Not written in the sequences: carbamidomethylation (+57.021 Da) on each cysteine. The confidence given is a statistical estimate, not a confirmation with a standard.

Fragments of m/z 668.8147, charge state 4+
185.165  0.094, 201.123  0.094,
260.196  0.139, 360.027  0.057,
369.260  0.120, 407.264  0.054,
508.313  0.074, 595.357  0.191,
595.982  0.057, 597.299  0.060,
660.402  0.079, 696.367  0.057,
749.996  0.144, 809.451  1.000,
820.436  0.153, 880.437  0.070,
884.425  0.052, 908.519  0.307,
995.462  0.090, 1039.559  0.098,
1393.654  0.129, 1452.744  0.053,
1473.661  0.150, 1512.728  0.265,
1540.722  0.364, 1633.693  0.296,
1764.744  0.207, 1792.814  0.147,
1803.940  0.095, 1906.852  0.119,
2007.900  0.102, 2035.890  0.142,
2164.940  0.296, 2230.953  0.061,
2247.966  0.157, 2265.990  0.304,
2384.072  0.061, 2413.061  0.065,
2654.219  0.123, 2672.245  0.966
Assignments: nothing assigned
Sequence: none found
Precursor neutral mass: 2671.230 Da

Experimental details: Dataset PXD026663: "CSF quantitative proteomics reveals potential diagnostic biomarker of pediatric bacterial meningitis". organism=Homo sapiens. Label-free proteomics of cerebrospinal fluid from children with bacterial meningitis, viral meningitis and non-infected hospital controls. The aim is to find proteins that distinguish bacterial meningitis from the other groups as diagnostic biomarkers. Experimental condition: material: cerebrospinal fluid. Enzyme: trypsin. For these measurements the instrument was Q Exactive. Charge deconvolution was applied to those fragments whose charge was readable.